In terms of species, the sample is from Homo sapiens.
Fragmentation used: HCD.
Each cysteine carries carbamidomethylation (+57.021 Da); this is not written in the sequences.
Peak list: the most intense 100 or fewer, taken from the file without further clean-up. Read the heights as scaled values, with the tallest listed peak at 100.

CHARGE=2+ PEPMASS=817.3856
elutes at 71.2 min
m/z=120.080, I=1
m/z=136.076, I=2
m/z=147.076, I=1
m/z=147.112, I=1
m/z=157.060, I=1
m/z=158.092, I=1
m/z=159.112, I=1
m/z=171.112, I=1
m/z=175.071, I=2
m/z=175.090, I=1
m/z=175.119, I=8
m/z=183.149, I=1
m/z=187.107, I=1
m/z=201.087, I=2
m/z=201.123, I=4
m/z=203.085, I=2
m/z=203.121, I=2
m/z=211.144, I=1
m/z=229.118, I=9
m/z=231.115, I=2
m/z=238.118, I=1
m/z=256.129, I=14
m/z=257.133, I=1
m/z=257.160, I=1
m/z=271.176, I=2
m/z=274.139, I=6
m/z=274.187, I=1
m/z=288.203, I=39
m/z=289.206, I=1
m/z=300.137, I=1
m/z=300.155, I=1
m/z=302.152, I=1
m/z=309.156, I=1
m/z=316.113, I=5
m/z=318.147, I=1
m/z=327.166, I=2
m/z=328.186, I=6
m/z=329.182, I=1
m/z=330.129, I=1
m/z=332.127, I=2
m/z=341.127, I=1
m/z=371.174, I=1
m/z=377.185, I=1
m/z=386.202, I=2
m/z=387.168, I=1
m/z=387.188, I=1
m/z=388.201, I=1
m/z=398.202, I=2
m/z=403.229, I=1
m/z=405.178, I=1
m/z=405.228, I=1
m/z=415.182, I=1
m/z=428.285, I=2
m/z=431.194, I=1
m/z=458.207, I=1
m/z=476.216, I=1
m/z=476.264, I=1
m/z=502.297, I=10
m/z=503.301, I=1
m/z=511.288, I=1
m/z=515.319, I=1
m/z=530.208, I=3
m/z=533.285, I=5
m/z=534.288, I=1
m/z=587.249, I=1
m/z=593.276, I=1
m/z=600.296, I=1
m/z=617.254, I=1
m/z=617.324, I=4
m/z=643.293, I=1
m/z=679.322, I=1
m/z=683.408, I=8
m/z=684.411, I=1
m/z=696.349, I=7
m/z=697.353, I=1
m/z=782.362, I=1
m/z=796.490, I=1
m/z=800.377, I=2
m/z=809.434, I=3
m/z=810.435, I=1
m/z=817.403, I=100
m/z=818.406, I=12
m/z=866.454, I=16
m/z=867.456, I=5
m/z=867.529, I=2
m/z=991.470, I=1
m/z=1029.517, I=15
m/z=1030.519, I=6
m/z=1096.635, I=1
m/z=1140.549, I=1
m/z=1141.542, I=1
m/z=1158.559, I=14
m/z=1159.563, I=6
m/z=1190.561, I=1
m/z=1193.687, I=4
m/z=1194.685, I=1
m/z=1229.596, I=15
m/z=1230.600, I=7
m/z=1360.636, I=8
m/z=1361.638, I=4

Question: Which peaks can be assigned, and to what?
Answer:
* 136.076 = imm Y
* 147.076 = a2
* 157.060 = b2-H2O
* 158.092 = y1-NH3
* 159.112 = internal SV-CO
* 171.112 = internal GL
* 175.071 = b2
* 175.090 = internal MA-CO
* 175.119 = y1
* 187.107 = internal SV
* 201.087 = internal AE
* 203.085 = internal MA
* 203.121 = internal VM-CO
* 231.115 = internal VM
* 256.129 = b3-H2O
* 257.133 = b3-H2O 13C
* 257.160 = y2-NH3
* 274.139 = b3
* 274.187 = y2
* 300.137 = internal SVM-H2O
* 302.152 = internal VMA
* 318.147 = internal SVM
* 332.127 = internal MAE
* 377.185 = a4
* 387.168 = b4-H2O
* 388.201 = y3-NH3
* 405.178 = b4
* 405.228 = y3
* 431.194 = internal VMAE
* 458.207 = b5-H2O
* 476.216 = b5
* 476.264 = y4
* 533.285 = y5
* 534.288 = y5 13C
* 587.249 = b6-H2O
* 679.322 = y6-NH3
* 696.349 = y6
* 697.353 = y6 13C
* 809.434 = y7
* 810.435 = y7 13C
* 866.454 = y8
* 867.456 = y8 13C
* 1029.517 = y9
* 1030.519 = y9 13C
* 1140.549 = y10-H2O
* 1158.559 = y10
* 1159.563 = y10 13C
* 1229.596 = y11
* 1230.600 = y11 13C
* 1360.636 = y12
* 1361.638 = y12 13C

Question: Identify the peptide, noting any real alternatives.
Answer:
- SSVMAEYGLYGAMVR: 99%

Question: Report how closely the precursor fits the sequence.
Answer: The theoretical value, m/z 817.3893, yields a relative error of -4.5 ppm.

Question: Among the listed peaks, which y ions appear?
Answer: y1, y2, y3, y4, y5, y6, y7, y8, y9, y10, y11 and y12.

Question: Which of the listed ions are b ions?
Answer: b2, b3, b4 and b5.

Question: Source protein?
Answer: Visual system homeobox 1 (VSX1, Q9NZR4), residues 229 to 243; the same sequence is also encoded elsewhere (other genes: 1).